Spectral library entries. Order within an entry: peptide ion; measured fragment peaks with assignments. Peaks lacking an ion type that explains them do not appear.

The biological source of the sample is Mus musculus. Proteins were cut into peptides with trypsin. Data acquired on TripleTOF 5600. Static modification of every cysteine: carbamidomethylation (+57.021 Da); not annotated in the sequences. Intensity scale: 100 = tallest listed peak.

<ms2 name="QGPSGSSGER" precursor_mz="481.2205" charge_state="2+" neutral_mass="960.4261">
<m_z>168.074 175.119 361.186 388.680 448.221 535.244 574.247 575.255 592.273 661.292 679.309 758.341 769.308 776.351 833.385</m_z>
<intensity>15 19 22 33 24 33 12 12 100 22 87 12 6 36 12</intensity>
<ion>"b2-H2O" "y1" "y3" "y8^2+" "y4" "y5" "y6-H2O" "y6-NH3" "y6" "y7-H2O" "y7" "y8-H2O" "b9-H2O" "y8" "y9"</ion>
</ms2>
Confidence: near certain, 99%

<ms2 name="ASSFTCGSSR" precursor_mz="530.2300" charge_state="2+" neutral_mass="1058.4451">
<m_z>120.083 228.101 235.106 246.105 262.154 349.183 406.211 451.203 521.232 649.278 667.279 796.334 814.343 883.373 901.376 988.420</m_z>
<intensity>12 15 5 5 14 8 26 9 8 9 100 5 5 36 46 9</intensity>
<ion>"imm F" "b3-H2O" "SF internal" "b3" "y2" "y3" "y4" "y8^2+" "prec-H2O^2+" "y6-H2O" "y6" "y7-H2O" "y7" "y8-H2O" "y8" "y9"</ion>
</ms2>
Confidence: near certain, 99%